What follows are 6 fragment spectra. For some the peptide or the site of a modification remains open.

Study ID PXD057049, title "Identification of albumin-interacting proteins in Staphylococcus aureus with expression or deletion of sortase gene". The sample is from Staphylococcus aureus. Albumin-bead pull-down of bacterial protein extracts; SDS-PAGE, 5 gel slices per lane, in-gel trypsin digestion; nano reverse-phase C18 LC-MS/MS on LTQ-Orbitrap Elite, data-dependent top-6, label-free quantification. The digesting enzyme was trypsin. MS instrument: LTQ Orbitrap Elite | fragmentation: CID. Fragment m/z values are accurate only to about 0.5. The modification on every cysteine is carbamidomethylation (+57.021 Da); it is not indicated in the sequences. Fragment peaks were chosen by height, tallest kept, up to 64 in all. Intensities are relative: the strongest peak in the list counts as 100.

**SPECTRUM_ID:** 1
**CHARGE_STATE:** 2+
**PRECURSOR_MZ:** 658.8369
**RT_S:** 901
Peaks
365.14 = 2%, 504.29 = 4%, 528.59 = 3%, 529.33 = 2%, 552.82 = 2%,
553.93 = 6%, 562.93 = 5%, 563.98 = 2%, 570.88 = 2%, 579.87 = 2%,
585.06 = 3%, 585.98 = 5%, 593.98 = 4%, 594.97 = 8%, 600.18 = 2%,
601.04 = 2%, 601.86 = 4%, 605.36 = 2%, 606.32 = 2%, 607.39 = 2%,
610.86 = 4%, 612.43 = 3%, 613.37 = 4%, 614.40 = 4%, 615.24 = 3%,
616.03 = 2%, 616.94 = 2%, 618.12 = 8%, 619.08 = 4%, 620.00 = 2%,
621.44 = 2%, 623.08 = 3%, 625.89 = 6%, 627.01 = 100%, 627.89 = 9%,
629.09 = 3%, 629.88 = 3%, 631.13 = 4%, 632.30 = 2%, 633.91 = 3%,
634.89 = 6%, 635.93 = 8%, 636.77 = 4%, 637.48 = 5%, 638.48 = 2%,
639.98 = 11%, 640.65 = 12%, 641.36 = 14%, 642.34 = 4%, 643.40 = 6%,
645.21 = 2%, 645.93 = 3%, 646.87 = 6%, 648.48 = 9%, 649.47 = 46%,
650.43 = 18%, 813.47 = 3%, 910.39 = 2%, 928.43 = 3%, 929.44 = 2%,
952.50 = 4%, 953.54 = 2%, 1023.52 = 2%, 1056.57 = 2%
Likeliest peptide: FLKDRYEAM(ox)K (confidence 99%)
Interpreted peaks:
649.47 → precursor-H2O^2+
643.40 → b5-NH3
952.50 → b7
504.29 → b4
813.47 → y6
928.43 → y7
1023.52 → b8
910.39 → y7-H2O
929.44 → y7 13C
365.14 → y3
953.54 → b7 13C

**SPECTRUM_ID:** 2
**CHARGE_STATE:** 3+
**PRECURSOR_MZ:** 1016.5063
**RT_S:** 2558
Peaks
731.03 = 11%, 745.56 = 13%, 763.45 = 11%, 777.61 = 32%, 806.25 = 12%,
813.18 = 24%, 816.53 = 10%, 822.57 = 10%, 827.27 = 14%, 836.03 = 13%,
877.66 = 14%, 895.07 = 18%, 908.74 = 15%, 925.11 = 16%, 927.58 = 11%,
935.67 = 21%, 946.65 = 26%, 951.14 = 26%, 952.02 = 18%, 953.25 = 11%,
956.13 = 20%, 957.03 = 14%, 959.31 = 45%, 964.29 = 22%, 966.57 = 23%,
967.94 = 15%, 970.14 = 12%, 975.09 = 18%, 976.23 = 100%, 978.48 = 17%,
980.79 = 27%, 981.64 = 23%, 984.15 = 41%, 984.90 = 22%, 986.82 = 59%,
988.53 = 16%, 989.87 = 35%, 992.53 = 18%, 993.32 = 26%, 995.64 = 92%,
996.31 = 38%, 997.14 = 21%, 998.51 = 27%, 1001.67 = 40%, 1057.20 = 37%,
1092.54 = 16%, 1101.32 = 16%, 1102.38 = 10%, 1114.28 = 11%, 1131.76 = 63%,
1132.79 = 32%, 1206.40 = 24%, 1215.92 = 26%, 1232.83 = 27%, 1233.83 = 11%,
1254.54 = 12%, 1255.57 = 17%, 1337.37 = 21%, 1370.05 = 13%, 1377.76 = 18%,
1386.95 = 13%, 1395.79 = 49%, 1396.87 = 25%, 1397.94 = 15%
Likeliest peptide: YIVDKEVSM(ox)GYDHVYTPVLANVDLYK (confidence 90%)
Interpreted peaks:
1131.76 → y10
1395.79 → y12
959.31 → b16^2+
984.15 → y17^2+
1057.20 → b18^2+
777.61 → b13^2+
1132.79 → y10 13C
1232.83 → y11
1396.87 → y12 13C
1206.40 → b21^2+ or y21-H2O^2+
935.67 → y8
1101.32 → y19^2+
908.74 → b15^2+
827.27 → b14^2+
1370.05 → b24^2+
1233.83 → y11 13C
816.53 → y14^2+
822.57 → y7

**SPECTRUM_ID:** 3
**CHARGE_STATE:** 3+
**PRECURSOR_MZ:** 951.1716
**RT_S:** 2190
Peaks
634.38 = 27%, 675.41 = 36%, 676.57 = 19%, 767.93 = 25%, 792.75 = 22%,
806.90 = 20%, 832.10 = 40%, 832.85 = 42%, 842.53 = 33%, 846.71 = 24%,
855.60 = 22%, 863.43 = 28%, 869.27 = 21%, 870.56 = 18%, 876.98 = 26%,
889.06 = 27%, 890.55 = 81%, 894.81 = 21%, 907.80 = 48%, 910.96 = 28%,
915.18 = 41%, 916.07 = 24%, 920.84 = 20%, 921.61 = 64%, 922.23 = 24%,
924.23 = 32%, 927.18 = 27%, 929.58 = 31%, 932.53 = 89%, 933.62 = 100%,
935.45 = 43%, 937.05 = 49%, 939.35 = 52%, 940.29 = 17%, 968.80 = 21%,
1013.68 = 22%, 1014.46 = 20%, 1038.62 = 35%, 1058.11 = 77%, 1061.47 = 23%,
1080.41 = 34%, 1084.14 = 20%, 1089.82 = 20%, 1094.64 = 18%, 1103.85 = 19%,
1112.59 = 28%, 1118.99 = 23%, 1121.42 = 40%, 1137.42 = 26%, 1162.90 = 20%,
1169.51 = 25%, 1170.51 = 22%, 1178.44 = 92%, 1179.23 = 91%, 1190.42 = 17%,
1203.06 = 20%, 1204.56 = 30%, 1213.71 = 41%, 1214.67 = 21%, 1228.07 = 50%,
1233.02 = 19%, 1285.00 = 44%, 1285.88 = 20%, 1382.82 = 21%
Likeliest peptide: SPVNVNQSYSIKPGTKLYTVPWGTSK (confidence 90%)
Interpreted peaks:
1178.44 → y21^2+
1228.07 → y22^2+
907.80 → b17^2+
1285.00 → y23^2+
832.10 → y15^2+
1121.42 → y20^2+
675.41 → y6
1038.62 → y9
767.93 → y14^2+
1013.68 → y18^2+
1382.82 → y25^2+
676.57 → y6 13C

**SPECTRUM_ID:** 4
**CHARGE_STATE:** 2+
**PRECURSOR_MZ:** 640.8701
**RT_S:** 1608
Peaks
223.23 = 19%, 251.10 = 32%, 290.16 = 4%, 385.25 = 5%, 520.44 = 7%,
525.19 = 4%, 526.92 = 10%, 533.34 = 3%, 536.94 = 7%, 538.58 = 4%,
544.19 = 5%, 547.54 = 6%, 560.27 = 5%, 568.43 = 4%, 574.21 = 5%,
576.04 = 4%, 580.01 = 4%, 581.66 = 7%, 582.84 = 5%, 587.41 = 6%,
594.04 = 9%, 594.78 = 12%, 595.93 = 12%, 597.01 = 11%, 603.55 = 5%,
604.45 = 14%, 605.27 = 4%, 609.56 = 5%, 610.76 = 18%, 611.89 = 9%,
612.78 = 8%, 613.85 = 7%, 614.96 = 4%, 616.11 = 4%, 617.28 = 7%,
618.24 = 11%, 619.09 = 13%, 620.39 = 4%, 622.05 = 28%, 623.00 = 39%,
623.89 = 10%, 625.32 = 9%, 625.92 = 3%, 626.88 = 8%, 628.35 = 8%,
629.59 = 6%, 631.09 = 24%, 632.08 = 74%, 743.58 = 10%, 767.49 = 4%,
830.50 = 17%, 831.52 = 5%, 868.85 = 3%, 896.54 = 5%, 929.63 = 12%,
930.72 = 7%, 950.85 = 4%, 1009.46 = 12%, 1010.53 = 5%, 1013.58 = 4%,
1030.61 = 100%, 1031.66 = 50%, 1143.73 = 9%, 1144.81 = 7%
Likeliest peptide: HITVSTSGIIPR (confidence 99%)
Interpreted peaks:
1030.61 → y10
632.08 → precursor-H2O^2+
1031.66 → y10 13C
251.10 → b2
223.23 → a2
830.50 → y8
929.63 → y9
1009.46 → b10
743.58 → y7
625.32 → y6-NH3
1143.73 → y11
930.72 → y9 13C
520.44 → b5-H2O
1144.81 → y11 13C
1010.53 → b10 13C
896.54 → b9
831.52 → y8 13C
385.25 → y3
1013.58 → y10-NH3

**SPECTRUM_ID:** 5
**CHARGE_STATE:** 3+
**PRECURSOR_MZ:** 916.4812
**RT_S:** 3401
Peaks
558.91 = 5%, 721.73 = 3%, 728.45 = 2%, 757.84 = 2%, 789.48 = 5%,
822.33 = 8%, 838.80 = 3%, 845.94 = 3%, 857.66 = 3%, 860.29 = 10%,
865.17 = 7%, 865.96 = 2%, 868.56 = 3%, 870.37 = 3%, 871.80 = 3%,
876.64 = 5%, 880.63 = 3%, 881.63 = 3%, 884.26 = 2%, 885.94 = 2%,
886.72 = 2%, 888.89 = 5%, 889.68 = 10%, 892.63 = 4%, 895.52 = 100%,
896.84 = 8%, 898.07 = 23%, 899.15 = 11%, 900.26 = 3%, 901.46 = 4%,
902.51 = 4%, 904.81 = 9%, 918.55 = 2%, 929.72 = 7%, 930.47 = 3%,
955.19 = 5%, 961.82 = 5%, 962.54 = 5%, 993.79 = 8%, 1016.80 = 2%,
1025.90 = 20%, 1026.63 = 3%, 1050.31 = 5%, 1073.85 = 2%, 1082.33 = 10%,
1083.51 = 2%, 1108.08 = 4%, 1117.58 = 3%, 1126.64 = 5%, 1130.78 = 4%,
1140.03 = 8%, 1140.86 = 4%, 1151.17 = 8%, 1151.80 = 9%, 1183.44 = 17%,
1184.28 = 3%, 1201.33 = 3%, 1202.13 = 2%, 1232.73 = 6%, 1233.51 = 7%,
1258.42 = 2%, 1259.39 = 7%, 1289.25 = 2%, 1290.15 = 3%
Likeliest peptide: GLLVSDIKEGTEM(ox)IEPFIERIEGR (confidence 99%)
Interpreted peaks:
1025.90 → y17^2+
1183.44 → y20^2+
1082.33 → y18^2+
822.33 → y21^3+
1140.03 → y19^2+
1232.73 → y21^2+
868.56 → y14^2+
1289.25 → y22^2+

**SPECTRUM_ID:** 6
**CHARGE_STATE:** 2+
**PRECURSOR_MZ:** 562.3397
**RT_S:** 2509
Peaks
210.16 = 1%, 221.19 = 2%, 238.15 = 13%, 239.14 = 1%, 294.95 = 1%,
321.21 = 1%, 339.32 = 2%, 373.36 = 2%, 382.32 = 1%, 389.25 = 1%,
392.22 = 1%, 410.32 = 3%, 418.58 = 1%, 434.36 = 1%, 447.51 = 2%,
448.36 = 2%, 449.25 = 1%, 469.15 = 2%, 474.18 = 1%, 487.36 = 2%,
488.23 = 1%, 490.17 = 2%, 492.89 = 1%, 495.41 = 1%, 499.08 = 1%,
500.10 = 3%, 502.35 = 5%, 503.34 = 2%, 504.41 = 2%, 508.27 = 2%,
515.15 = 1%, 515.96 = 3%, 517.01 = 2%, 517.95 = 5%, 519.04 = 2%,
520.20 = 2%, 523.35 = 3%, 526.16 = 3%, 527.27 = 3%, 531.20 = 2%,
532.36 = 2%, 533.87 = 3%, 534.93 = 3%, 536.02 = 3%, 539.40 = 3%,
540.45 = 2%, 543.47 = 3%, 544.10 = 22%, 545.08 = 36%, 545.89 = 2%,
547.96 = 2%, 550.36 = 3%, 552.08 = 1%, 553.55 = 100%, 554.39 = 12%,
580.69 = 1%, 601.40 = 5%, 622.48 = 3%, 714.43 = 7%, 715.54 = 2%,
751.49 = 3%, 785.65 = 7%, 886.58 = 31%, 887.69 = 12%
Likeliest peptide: no reliable match